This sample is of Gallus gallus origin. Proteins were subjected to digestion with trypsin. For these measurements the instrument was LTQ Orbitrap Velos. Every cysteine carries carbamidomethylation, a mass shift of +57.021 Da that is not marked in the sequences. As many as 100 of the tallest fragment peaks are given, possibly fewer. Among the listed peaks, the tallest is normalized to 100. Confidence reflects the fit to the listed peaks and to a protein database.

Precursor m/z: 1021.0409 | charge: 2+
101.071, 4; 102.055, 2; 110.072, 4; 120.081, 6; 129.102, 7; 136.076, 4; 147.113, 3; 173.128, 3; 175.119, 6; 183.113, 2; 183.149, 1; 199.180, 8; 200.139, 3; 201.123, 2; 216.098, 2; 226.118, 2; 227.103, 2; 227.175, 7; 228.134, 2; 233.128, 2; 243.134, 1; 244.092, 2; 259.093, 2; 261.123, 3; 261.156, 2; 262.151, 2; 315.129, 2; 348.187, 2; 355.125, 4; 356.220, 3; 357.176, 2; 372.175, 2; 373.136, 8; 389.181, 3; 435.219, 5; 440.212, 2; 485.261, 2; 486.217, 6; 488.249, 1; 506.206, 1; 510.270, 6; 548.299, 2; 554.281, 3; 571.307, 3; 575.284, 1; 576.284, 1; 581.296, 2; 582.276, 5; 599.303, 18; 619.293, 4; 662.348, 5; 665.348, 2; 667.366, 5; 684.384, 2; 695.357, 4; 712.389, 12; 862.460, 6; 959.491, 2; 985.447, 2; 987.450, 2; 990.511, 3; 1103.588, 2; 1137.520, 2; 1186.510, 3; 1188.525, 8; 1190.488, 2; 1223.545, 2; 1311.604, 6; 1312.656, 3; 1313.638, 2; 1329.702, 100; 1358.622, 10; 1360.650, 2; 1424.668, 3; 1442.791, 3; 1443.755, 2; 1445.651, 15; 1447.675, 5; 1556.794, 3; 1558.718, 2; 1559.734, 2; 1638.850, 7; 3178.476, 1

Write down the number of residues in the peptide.
Length: 18 residues.

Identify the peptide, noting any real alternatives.
IIEENIPELQSLNLSSNK (confidence 99%)

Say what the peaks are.
y_1 (147.11) | y_2 (261.16) | y_3 (348.19) | y_4 (435.22) | y_5 (548.30) | y_6 (662.35) | y_8 (862.46) | y_9 (990.51) | y_12 (1329.70) | y_12^2+ (665.35) | y_13 (1442.79) | b_2 (227.18) | b_3 (356.22) | b_4 (485.26) | b_5 (599.30) | b_6 (712.39) | y_1-18 (129.10) | b_5-18 (581.30) | b_5-17 (582.28) | b_6-17 (695.36) | a_2 (199.18) | a_5 (571.31) | internal SL-28 (173.13) | internal SL-18 (183.11) | internal NI-28 (200.14) | internal SL (201.12) | internal QS (216.10) | internal PE (227.10) | internal NI (228.13) | internal IE (243.13) | internal EN (244.09) | internal EE (259.09) | internal EEN-18 (355.13) | internal ENI (357.18) | internal IEE (372.18) | internal EEN (373.14) | internal IEEN (486.22) | Q immonium (101.07) | E immonium (102.06)

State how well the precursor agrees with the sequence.
Compared with the calculated m/z (1021.0442), the error amounts to -3.3 ppm.

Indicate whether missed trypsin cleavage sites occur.
No missed cleavages.

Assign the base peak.
The peak at m/z 1329.702 is assigned to y_12, which represents the last 12 residues (PELQSLNLSSNK), charge 1+.

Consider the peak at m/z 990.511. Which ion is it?
m/z 990.511 is assigned as y_9, that is, the last 9 residues (QSLNLSSNK), charge 1+.